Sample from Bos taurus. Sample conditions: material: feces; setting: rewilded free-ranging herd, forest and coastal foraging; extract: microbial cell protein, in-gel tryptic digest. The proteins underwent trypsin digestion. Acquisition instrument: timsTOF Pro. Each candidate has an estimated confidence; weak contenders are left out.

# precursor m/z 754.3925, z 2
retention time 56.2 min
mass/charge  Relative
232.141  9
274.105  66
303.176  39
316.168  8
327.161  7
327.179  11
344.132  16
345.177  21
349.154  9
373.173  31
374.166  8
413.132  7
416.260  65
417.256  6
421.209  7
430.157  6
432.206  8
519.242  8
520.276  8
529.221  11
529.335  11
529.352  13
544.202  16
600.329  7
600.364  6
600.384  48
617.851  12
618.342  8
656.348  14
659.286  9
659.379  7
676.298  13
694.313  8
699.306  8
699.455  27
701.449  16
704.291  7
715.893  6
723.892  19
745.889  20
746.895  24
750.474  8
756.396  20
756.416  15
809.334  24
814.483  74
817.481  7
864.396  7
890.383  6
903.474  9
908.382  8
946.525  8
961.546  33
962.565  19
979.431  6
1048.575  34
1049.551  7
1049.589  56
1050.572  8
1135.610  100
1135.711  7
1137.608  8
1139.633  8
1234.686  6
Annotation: y2 = 232.141; y3 = 303.176; y4 = 416.260; y5 = 529.352; y6 = 600.384; y7 = 699.455; y8 = 814.483; y9 = 961.546; y10 = 1048.575; y11 = 1135.610; y12 = 1234.686; y12 2+ = 617.851; b3 = 274.105; b4 = 373.173; b7 = 694.313; b8 = 809.334; b9 = 908.382; b10 = 979.431; b6-H2O = 529.221; b7-H2O = 676.298; b9-H2O = 890.383; a4 = 345.177; parent-NH3 2+ = 745.889; internal VSSF = 421.209
Candidates, best first: {"SGEVSSFDVAIIAGR": "99%"}
Mods: none
Calculated monoisotopic mass: 1506.7678 Da
Protein's organism: Bos taurus
Measured neutral mass: 1506.770 Da
Cleavage: one end was not made by the enzyme
Residues whose order the peaks leave open: S1-E3, G14-R15